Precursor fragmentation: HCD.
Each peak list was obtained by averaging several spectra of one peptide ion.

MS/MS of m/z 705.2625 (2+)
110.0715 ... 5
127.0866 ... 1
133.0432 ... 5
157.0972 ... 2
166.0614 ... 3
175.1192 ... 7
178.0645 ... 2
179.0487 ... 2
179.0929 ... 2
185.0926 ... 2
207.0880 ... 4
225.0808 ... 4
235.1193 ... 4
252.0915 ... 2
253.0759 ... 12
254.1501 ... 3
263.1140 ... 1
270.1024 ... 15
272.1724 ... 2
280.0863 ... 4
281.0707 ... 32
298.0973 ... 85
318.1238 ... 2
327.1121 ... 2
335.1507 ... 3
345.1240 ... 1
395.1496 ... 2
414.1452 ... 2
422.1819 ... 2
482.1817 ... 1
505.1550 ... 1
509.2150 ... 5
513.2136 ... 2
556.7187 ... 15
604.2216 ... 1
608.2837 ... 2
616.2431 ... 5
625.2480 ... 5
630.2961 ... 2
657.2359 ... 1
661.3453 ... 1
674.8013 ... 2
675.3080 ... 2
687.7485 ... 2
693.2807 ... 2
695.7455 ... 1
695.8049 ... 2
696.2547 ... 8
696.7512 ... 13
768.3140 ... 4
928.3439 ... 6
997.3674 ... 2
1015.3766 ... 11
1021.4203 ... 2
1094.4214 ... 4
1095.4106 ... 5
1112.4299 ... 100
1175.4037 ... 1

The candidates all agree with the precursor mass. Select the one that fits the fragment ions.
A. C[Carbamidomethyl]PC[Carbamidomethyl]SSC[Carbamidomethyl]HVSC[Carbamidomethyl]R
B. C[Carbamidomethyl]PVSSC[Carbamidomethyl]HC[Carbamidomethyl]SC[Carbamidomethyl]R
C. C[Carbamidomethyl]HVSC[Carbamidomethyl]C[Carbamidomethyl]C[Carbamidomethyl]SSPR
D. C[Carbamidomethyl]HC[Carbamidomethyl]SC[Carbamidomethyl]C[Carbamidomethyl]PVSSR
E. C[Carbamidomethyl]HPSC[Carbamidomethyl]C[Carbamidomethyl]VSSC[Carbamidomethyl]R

C[Carbamidomethyl]HPSC[Carbamidomethyl]C[Carbamidomethyl]VSSC[Carbamidomethyl]R, labeled E. Compare the matched b and y ions: 5 for A, 4 for B, 6 for C, 5 for D and 14 for E.

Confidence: 0.99
Peaks accounted for: 110.0715 imm(H) | 133.0432 a(1) | 157.0972 internal-PS-CO | 175.1192 y(1) | 185.0926 internal-PS | 235.1193 internal-HP | 270.1024 a(2) | 280.0863 b(2)-H2O | 298.0973 b(2) | 318.1238 y(2)-NH3 | 327.1121 internal-PSC[Carbamidomethyl]-H2O | 335.1507 y(2) | 345.1240 internal-PSC[Carbamidomethyl] | 395.1496 b(3) | 422.1819 y(3) | 482.1817 b(4) | 505.1550 internal-PSC[Carbamidomethyl]C[Carbamidomethyl] | 509.2150 y(4) | 556.7187 y(9) 2+ | 604.2216 internal-PSC[Carbamidomethyl]C[Carbamidomethyl]V | 608.2837 y(5) | 616.2431 y(10)-H2O 2+ | 625.2480 y(10) 2+ | 696.2547 prec-H2O 2+ | 696.7512 prec-NH3 2+ | 768.3140 y(6) | 928.3439 y(7) | 997.3674 y(8)-H2O | 1015.3766 y(8) | 1094.4214 y(9)-H2O | 1095.4106 y(9)-NH3 | 1112.4299 y(9)